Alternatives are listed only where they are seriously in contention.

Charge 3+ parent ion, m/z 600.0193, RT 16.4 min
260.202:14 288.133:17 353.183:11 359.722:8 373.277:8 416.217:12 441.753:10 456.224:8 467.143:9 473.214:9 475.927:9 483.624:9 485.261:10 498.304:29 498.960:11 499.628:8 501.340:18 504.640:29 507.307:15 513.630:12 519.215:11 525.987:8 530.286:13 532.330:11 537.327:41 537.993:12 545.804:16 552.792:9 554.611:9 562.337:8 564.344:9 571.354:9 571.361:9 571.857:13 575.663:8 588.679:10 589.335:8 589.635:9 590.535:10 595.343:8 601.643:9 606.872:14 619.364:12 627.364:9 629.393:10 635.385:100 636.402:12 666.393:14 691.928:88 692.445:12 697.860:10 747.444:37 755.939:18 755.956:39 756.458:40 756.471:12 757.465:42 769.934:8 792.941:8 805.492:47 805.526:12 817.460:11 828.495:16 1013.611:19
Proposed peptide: GMVQLGAKGKAQQQILK (very high, 99%)
Modified residues: none
Theoretical neutral mass: 1797.0295 Da
Error: +3.7 ppm
Bonds covered: 13 of 16
Source protein: Serpin I2 (Serpini2, Q9JK88)
Location: 57-73
Taxon: Mus musculus
Observed mass: 1797.036 Da
Stretches of unproven order: G1-M2, G9-K10, L16-K17
Peak labels: 288.133: b3, 373.277: y3, 456.224: int(AQQQ), 501.340: y4, 507.307: y9++, 537.327: y15+++, 571.354: y10++, 606.872: y11++, 629.393: y5, 635.385: y12++, 691.928: y13++, 747.444: y14-NH3++, 755.956: y14++, 756.458: y14++ M+1, 757.465: y6, 769.934: b15++, 805.492: y15++, 817.460: b16-H2O++, 828.495: y7, 1013.611: y9

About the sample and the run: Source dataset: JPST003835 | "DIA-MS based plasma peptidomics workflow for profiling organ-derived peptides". organism=Mus musculus. Sample conditions: material: pancreas; extract: endogenous peptide extract. Protease digestion: not performed. Mass spectrometer: timsTOF HT.